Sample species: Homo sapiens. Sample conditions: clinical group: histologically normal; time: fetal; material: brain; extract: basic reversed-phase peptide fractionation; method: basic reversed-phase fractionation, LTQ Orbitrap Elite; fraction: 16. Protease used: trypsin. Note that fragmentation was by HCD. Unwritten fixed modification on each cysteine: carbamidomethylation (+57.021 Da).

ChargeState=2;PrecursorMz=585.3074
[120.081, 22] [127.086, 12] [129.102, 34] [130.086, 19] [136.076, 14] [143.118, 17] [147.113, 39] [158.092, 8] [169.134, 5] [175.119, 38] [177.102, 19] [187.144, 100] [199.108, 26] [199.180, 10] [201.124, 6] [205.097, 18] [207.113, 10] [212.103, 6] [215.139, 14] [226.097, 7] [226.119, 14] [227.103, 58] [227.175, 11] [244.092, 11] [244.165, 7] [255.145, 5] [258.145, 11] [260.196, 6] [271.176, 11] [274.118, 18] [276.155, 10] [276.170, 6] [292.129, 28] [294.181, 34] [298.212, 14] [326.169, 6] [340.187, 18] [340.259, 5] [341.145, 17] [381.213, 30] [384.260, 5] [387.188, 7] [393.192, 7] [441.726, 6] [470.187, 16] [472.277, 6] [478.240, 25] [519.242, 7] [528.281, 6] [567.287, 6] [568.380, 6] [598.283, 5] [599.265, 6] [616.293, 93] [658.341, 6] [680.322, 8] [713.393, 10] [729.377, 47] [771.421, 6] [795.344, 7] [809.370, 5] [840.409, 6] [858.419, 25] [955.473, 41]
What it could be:
* TLPQ[Deamidated]LPNEEK (confident, 99%)
Chemical formula: C51H84N12O19 | Theoretical neutral mass: 1168.5976 Da | Error: +2.3 ppm | Explained intensity: 62% | Backbone bonds with an ion: 7 of 9 | Protein: Centrosomal protein of 170 kDa (CEP170, Q5SW79) | Taxon: Homo sapiens | Order not shown by the fragments: T1-L2, N7-E8
Matched peaks: y1 = 147.113; y2 = 276.155; y4 = 519.242; y5 = 616.293; y6 = 729.377; y7 = 858.419; y8 = 955.473; y8++ = 478.240; b2 = 215.139; y1-H2O = 129.102; y1-NH3 = 130.086; y2-H2O = 258.145; y3-H2O = 387.188; y5-H2O = 598.283; y5-NH3 = 599.265; y7-H2O = 840.409; b3-H2O = 294.181; a2 = 187.144; internal-PQ[Deamidated]-CO = 199.108; internal-PN = 212.103; internal-PQ[Deamidated] = 227.103; internal-NE = 244.092; internal-LPQ[Deamidated] = 340.187; internal-PNE = 341.145; internal-PNEE = 470.187; internal-PQ[Deamidated]LPNE = 680.322